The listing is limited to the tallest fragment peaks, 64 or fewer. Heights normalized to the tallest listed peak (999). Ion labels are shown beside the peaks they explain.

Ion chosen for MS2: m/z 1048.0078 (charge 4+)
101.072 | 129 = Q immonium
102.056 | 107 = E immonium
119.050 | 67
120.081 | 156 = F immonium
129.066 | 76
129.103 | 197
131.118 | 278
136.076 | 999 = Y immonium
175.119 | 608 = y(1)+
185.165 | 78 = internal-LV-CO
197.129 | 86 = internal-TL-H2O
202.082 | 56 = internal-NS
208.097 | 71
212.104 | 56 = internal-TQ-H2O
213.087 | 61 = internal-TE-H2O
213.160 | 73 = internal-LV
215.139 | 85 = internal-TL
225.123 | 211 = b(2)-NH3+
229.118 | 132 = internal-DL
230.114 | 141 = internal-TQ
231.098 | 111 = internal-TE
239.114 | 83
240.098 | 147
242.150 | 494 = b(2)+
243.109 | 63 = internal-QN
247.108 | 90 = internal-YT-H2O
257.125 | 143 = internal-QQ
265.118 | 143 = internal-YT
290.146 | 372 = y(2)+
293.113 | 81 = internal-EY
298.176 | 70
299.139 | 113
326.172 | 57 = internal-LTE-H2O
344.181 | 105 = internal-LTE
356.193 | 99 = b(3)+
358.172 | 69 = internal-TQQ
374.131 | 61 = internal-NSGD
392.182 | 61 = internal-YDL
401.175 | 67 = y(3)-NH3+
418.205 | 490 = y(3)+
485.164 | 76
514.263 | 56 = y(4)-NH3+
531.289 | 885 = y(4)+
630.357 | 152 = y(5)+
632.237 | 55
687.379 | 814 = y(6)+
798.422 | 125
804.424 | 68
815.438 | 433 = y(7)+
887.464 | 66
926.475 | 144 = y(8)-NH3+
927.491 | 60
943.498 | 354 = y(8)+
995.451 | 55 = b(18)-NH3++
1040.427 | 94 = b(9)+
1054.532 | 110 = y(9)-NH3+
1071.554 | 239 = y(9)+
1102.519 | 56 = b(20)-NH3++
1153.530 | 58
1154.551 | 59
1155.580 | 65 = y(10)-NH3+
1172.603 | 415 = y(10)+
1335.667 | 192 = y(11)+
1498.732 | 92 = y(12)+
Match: IQNSGDFYDLYGGEKFATLTELVEYYTQQQGVLQDR - 0.90
Modifications: none; Calculated monoisotopic mass: 4187.9964 Da; Share of listed intensity explained: 85%; Bonds covered: 15 of 35; Taxon: Homo sapiens; Observed mass: 4188.002 Da; Order taken from the database: I1-Q2, S4-D9, L10-E24

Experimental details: The sample analysed here came from Homo sapiens. Sample details: material: peripheral blood mononuclear cells; treatment: inflammatory stimulation; extract: nuclear proteins; method: Q Exactive LC-MS/MS. The protease used was trypsin. Ion dissociation was performed by HCD.